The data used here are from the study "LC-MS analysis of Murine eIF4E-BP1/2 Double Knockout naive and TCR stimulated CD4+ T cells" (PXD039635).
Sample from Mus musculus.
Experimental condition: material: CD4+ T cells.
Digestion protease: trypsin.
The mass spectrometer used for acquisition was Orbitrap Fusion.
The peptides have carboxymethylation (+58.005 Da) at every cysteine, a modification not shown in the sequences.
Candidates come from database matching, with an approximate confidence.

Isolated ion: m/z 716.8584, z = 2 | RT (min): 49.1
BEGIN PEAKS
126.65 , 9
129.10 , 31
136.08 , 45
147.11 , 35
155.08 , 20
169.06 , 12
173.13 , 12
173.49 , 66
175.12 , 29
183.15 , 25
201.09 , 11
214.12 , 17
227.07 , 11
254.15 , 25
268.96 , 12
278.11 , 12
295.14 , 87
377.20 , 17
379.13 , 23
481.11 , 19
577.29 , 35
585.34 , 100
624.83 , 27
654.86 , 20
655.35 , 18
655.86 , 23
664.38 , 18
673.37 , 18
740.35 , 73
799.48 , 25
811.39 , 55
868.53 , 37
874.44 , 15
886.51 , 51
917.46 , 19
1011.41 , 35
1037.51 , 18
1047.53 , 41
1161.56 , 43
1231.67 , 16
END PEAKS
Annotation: y1 (175.12), y5 (585.34), y7 (799.48), y8 (886.51), y9 (1047.53), y10 (1161.56), b2-H2O (155.08), b3-H2O (254.15)
Best match: ATVNCSTIPIAER
Match confidence: confident, 99%
Mods: only the fixed ones
Calculated mass: 1431.7028 Da
Error: -0.4 ppm
Matched intensity: 28%
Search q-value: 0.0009
Order not fixed by the main ion series: A1-V3, T7-I8, P9-E12